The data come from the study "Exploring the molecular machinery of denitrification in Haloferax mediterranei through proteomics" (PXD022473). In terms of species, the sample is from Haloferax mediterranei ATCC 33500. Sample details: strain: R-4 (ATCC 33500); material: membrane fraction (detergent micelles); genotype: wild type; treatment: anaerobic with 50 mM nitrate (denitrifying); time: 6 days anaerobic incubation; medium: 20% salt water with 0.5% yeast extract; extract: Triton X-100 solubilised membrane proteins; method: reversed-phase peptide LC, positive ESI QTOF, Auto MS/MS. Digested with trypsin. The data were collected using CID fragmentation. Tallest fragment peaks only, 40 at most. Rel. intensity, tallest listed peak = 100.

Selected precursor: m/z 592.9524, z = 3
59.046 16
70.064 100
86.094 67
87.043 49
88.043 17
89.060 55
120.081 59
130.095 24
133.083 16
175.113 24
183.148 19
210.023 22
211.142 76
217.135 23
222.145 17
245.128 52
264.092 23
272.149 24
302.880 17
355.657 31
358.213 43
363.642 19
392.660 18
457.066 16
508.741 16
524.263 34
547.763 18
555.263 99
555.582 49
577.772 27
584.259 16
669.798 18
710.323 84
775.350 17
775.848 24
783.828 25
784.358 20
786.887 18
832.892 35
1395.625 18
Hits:
1) LPFPDNHFDAVFAMR: good
PTMs: none
Theoretical neutral mass: 1775.8454 Da
Explained intensity: 48%
From protein: Methyltransferase domain-containing protein (C439_06805, M0J3F6)
Observed mass: 1775.835 Da
Order taken from the database: P4-A10, F12-R15
Peak labels:
* 70.064 = imm P
* 86.094 = imm L/I
* 120.081 = imm F
* 183.148 = a2
* 211.142 = b2
* 358.213 = b3
* 524.263 = y4
* 555.263 = y14^3+
* 577.772 = b10^2+
* 710.323 = y12^2+
* 775.350 = y13-17^2+
* 775.848 = y13-17^2+ 13C